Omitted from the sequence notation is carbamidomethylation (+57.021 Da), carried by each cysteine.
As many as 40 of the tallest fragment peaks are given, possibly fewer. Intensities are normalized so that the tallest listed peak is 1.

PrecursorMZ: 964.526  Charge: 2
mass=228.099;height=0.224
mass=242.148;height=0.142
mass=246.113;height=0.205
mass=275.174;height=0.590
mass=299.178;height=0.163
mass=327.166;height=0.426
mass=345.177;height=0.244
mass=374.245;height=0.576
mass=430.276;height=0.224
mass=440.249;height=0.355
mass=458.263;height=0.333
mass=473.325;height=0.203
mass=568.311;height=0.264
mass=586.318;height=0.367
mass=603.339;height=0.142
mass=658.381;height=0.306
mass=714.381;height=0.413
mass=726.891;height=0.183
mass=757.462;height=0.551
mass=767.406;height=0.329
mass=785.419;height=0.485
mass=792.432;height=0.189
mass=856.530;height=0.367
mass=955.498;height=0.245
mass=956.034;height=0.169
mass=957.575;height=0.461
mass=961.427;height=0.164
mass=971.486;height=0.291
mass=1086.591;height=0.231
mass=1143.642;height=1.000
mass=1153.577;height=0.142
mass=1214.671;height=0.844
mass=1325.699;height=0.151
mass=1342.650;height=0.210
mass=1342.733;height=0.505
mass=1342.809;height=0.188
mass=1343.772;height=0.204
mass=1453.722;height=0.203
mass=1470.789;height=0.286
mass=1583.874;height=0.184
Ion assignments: y3 at 275.174 | y4 at 374.245 | y7 at 658.381 | y8 at 757.462 | y9 at 856.530 | y10 at 957.575 | y12 at 1143.642 | y13 at 1214.671 | y14 at 1342.733 | y15 at 1470.789 | y16 at 1583.874 | y16(2+) at 792.432 | b3 at 246.113 | b4 at 345.177 | b5 at 458.263 | b6 at 586.318 | b7 at 714.381 | b8 at 785.419 | b10 at 971.486 | y14-NH3 at 1325.699 | y15-H2O(2+) at 726.891 | b3-H2O at 228.099 | b4-H2O at 327.166 | b5-H2O at 440.249 | b6-H2O at 568.311 | b8-H2O at 767.406 | b12-H2O at 1153.577
Best hit: TGSVLQQAGETVVNAVVGAK
Confidence: high, 99%
Also possible: -
PTMs: none
Calculated mass: 1927.0375 Da
Intensity explained: 80%
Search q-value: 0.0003

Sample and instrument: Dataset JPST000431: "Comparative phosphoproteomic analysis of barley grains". Enzymatic digestion was performed using trypsin. Recorded on TripleTOF 5600.